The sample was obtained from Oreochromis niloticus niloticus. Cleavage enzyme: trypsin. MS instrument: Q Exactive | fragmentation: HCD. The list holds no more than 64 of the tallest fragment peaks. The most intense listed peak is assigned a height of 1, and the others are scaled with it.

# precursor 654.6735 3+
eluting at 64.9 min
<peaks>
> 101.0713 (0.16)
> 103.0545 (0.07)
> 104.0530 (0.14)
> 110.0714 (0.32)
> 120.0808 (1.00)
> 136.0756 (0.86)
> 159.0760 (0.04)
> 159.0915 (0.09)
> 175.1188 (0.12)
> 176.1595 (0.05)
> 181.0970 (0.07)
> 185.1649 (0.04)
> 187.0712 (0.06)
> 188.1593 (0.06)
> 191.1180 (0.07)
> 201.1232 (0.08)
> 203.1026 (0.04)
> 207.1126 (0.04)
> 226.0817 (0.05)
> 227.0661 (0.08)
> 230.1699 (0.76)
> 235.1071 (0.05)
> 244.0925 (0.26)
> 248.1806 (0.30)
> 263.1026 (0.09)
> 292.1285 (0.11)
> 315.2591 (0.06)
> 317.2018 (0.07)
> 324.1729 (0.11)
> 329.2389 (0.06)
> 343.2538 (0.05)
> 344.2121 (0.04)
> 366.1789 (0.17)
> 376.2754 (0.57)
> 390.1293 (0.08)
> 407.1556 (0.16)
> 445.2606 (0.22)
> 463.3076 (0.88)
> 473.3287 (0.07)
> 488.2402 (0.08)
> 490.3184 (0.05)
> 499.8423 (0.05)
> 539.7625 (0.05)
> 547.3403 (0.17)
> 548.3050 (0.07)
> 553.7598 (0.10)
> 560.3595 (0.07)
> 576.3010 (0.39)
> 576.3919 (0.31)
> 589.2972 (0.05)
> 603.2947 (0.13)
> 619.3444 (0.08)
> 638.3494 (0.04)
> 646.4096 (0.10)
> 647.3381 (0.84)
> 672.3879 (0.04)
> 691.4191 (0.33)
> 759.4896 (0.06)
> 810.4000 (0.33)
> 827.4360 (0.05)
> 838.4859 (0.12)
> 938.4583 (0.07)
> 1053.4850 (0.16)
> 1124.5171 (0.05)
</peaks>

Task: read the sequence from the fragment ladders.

The precursor's neutral mass is 1960.999 Da, given m/z 654.6735 and charge 3+.

y series read C-terminus first; origin at water plus a proton (19.018):
y1 376.2754: +357.2576 = K(+229.16)
y2 463.3076: +87.0322 = S
y3 576.3919: +113.0843 = L/I
y4 691.4191: +115.0272 = D
y5 838.4859: +147.0668 = F
What is left from the last y ion to MH+: 1123.52 = a gap of unknown composition

b series read N-terminus first; origin at a proton (1.007):
b1 317.2018: +316.1945 = S with the terminal +229.16
b2 445.2606: +128.0588 = Q
b3 576.3010: +131.0404 = M
b4 647.3381: +71.0371 = A
b5 810.4000: +163.0619 = Y
b6 938.4583: +128.0583 = Q
b7 1053.4850: +115.0267 = D
b8 1124.5171: +71.0321 = A

The peptide assignment is (tmt)-SQMAYQDAFDISK(tmt), for which the calculated mass is 1960.997 Da. The ladders do not distinguish L from I.

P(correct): 99%
Assigned peaks: 376.2754 is y1 +K(tmt) | 463.3076 is y2 +S | 576.3919 is y3 +I | 691.4191 is y4 +D | 838.4859 is y5 +F | 317.2018 is b1 +(tmt)-S | 445.2606 is b2 +Q | 576.3010 is b3 +M | 647.3381 is b4 +A | 810.4000 is b5 +Y | 938.4583 is b6 +Q | 1053.4850 is b7 +D | 1124.5171 is b8 +A | 548.3050 is a3 | 619.3444 is a4 | 159.0760 is int. DA-CO | 187.0712 is int. DA | 201.1232 is int. IS | 207.1126 is int. AY-CO | 235.1071 is int. AY | 244.0925 is int. QD | 263.1026 is int. FD | 292.1285 is int. YQ | 407.1556 is int. YQD | 101.0713 is imm. Q | 104.0530 is imm. M | 120.0808 is imm. F | 136.0756 is imm. Y | 230.1699 is cleaved tag